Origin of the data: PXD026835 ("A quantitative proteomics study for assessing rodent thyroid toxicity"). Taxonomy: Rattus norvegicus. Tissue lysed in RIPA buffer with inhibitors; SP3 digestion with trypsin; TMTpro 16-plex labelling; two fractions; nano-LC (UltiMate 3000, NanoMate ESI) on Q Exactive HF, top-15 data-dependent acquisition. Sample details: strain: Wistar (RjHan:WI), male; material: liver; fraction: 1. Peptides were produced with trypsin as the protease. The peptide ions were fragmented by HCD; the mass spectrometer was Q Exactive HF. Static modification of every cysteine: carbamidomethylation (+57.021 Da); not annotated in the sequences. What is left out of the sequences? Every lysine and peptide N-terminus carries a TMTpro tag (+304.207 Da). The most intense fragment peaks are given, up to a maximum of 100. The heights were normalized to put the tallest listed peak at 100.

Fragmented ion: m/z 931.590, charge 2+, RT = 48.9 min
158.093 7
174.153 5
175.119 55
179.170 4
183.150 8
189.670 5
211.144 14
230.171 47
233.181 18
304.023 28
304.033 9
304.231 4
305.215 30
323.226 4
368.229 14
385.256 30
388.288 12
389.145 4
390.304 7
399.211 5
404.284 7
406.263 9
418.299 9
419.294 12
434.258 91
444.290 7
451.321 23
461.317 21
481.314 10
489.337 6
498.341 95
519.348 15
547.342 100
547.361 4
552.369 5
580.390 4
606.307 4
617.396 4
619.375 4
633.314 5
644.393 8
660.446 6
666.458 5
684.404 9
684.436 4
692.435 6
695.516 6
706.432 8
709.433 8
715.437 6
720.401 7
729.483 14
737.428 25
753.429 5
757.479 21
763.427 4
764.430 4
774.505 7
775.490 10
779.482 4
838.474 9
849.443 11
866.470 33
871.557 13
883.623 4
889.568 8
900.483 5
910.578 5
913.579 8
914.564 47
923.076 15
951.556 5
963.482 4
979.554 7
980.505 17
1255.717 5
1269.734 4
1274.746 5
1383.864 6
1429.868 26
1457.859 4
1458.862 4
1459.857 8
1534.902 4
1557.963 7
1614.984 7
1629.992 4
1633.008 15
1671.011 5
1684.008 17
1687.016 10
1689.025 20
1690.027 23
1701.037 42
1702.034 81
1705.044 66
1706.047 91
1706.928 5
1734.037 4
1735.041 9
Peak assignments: y1 (451.32), y2 (883.62), b1 (461.32), b3 (737.43), b4 (866.47), b5 (979.55), b6++ (706.43), y6-H2O++ (692.44), b3-NH3 (720.40), b4-NH3 (849.44), a2 (580.39), a3 (709.43), a4 (838.47), a5 (951.56), prec-NH3++ (923.08), intact tag (305.22)
Suggested sequence: RFEELKK [0.90]
Mods: only the fixed ones
Chemical formula: C67[13C]21H147N15[15N]6O21
Matched intensity: 14%
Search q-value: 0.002
Observed mass: 1861.165 Da
Order taken from the database: F2-E3